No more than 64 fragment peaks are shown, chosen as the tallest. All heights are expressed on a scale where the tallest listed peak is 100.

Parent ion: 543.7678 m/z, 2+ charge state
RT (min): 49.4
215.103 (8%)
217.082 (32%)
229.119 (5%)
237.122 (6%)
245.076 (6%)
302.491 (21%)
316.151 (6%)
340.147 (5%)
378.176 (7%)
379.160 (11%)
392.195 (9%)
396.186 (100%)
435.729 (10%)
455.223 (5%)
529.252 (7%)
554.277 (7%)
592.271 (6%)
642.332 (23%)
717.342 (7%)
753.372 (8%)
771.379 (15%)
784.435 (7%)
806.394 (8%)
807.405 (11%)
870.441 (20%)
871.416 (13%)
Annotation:
- y3, 392.195
- y4, 529.252
- y5, 642.332
- y6, 771.379
- y7, 870.441
- y7^2+, 435.729
- b2, 217.082
- b3, 316.151
- y6-H2O, 753.372
- b7-H2O^2+, 396.186
- EV internal, 229.119
Sequence: SEVELHNMK
Reliability: 0.99
Chemical formula: C45H75N13O16S | Monoisotopic mass: 1085.5175 Da | Cleavages seen: 5 of 8 | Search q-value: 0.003 | Organism: Homo sapiens | Precursor neutral mass: 1085.521 Da | Peptide ends: one end was not made by the enzyme | Order taken from the database: S1-E2, N7-K9

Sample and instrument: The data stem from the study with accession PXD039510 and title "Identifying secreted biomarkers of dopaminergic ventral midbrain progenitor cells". The sample derives from Homo sapiens. Sample conditions: method: label-free LC-MS/MS, Q Exactive HF-X. Digestion enzyme: trypsin. Method used for fragmentation: HCD.